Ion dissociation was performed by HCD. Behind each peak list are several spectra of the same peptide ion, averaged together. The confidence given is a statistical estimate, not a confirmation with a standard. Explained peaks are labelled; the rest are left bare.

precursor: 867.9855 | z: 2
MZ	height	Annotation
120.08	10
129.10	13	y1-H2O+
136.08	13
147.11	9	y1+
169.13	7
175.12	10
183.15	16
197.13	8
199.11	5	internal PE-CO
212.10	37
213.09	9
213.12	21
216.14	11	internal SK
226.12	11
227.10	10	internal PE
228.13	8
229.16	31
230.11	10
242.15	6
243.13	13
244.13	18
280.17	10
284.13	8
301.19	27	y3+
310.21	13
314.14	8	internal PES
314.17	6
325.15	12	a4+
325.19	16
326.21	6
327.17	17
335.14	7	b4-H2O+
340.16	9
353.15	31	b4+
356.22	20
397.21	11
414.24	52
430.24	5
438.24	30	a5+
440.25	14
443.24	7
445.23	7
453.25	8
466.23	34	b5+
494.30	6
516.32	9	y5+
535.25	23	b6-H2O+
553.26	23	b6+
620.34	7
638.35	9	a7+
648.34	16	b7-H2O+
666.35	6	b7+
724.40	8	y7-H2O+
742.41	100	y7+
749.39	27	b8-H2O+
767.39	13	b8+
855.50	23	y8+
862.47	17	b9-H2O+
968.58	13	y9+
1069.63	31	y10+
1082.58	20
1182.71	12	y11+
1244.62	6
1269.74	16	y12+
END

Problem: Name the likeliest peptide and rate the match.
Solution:
* Q[-17.0265]GSPLSLTLIPESKPGK, firm

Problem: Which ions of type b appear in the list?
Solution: b4, b5, b6, b7 and b8.

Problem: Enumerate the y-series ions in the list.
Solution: y1, y3, y5, y7, y8, y9, y10, y11 and y12.